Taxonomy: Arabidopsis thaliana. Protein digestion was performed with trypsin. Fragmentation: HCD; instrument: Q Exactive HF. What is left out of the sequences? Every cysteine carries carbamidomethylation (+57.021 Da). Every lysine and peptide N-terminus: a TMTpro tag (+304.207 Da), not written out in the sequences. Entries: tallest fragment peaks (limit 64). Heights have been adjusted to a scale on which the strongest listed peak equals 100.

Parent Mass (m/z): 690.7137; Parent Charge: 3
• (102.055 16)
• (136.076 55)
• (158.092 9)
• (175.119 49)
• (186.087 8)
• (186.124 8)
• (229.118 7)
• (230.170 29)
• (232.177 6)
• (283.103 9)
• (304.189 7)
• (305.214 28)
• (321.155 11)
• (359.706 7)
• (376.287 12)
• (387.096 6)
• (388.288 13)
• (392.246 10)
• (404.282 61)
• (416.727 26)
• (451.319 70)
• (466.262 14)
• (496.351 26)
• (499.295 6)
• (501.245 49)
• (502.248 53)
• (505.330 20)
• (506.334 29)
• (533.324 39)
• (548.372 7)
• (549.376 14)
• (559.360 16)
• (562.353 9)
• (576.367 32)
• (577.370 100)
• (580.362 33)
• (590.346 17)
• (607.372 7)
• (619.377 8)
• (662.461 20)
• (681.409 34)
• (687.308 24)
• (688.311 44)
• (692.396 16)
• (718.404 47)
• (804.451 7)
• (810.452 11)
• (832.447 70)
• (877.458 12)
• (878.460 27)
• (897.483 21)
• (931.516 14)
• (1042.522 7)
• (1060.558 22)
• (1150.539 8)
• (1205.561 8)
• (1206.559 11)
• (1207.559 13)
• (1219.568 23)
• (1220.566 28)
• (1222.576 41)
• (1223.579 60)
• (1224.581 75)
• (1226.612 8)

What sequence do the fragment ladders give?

Given a precursor m/z of 690.7137 and a charge of 3+, the neutral mass equals 2069.119 Da.

y series, reading in from the C-terminus, initial value water plus a proton (19.018):
y1 451.319: +432.301 = K(+304.21)
y2 580.362: +129.043 = E
y3 681.409: +101.047 = T
y4 810.452: +129.043 = E
y5 897.483: +87.031 = S
Mass difference, last y ion to MH+: 1172.64 = a gap, not read here

Take a proton (1.007) as the start and read the b series from the N-terminus:
b1 404.282: +403.275 = V with the terminal +304.21
b2 533.324: +129.042 = E
b3 590.346: +57.022 = G
b4 718.404: +128.058 = Q
b5 832.447: +114.043 = N
b6 931.516: +99.069 = V
b7 1060.558: +129.042 = E

b 1060.558 plus y 897.483 differs from the neutral mass plus two protons by 113.09 = L/I

For the matched peptide, VEGQNVELSETEK, the calculated mass is 2069.114 Da. The mass differences alone cannot distinguish L from I.

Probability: 99%
Ions assigned: y1 451.32, y2 580.36, y3 681.41, y4 810.45, y5 897.48, b1 404.28, b2 533.32, b3 590.35, b4 718.40, b5 832.45, b6 931.52, b7 1060.56, a1 376.29, a2 505.33, a3 562.35, a5 804.45, immonium E 102.06, cleaved tag 305.21
Likely co-fragmented peptide: SLADADYYR [z=2] - y1 175.12, y3 501.25, b3 576.37, y5 687.31, b6 877.46